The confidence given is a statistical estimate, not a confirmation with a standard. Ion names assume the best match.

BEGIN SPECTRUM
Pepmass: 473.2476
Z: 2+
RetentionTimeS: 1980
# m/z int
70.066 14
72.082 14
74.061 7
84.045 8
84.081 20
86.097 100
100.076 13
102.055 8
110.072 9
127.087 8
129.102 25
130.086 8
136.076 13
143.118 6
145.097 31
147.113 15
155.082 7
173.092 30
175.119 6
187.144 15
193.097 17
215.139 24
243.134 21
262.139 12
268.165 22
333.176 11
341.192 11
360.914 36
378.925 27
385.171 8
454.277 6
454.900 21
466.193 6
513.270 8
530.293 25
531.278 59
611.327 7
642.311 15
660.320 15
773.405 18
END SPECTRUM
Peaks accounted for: imm P 70.066, imm T 74.061, imm E-18 84.045, imm K-17 84.081, imm L/I 86.097, imm E 102.055, y1-18 129.102, y1-17 130.086, a2 145.097, y1 147.113, b2-18 155.082, b2 173.092, int(TI-28) 187.144, int(TI) 215.139, int(IE) 243.134, y2 262.139, b3-18 268.165, y3 333.176, int(PTAN(+0.98)) 385.171, y5-18 513.270, y5 531.278, y6-18 642.311, y6 660.320, y7 773.405
Likeliest peptide: ATIEPTAN(+0.98)K, probability 0.99
Mods: deamidation on N8
Chemical formula: C40H68N10O16
Matched intensity: 69%
Bonds covered: 6 of 8
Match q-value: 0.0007
Precursor neutral mass: 944.481 Da

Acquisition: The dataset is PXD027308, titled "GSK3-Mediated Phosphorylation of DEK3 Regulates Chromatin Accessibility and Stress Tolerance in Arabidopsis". Organism: Arabidopsis thaliana. Experimental condition: material: seedling nuclei; time: 10 days old; genotype: DEK3 T313A-GFP (phospho-null); treatment: GFP immunoprecipitation; extract: anti-GFP pull-down of cross-linked nuclear extract. The peptides result from digestion with trypsin. Spectra were recorded on Q Exactive using HCD fragmentation.